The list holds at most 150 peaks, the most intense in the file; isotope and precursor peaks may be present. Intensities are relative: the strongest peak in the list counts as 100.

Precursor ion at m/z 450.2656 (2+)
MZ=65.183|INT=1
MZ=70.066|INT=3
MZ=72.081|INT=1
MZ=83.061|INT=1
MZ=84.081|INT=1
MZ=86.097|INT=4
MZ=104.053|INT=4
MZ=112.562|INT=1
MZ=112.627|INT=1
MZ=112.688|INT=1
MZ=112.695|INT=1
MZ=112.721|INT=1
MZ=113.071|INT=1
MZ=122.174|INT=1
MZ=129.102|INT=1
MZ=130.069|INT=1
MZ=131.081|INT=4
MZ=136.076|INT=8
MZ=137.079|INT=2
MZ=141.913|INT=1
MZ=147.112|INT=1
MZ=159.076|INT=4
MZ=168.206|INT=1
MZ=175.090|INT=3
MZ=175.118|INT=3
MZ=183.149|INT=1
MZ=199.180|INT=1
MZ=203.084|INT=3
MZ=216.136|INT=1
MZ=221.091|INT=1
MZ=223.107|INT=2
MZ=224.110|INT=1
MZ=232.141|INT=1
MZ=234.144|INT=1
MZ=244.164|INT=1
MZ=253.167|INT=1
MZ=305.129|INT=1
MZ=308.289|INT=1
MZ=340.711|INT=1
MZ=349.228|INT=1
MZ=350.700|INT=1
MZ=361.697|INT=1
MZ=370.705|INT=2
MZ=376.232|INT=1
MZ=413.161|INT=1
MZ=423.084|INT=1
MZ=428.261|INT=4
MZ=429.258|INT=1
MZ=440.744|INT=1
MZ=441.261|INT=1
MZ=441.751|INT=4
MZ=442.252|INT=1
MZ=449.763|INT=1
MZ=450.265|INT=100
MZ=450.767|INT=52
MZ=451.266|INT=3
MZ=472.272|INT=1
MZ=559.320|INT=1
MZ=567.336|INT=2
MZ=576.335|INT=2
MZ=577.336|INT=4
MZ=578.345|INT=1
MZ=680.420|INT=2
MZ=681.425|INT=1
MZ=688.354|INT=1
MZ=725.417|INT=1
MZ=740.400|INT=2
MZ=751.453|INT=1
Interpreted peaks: prec²⁺ (450.265), prec²⁺+i (450.767), y4 (428.261), imm. L/I (86.097), prec-NH3²⁺ (441.751), imm. M (104.053), imm. P (70.066), b2 (203.084), prec²⁺+2i (451.266), y1 (175.118), a2 (175.090), y5-NH3 (567.336), y6-NH3 (680.420), prec-NH3²⁺+i (442.252), y7-NH3 (751.453), prec-H2O²⁺ (441.261), y6²⁺ (349.228), imm. V (72.081), b4 (472.272), b7 (725.417), y6-NH3²⁺ (340.711), y7-NH3²⁺ (376.232), y6-NH3+i (681.425), y2 (232.141)
Peptide call: MAIRPVGR - good
Formula: C38H70N14O9S; Monoisotopic mass: 898.5171 Da; Matched intensity: 80%; Bond coverage: 4 of 7; Protein: non-specific serine/threonine protein kinase (PSYICH_LOCUS4557, A0A9P0CR31); Residues: 4700-4707; Species: Psylliodes chrysocephalus

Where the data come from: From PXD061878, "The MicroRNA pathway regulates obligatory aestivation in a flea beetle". Sample organism: Psylliodes chrysocephalus. Experimental condition: material: whole body, adult females (pool of 4). The peptides result from digestion with trypsin. Instrument: Q Exactive; fragmentation: HCD.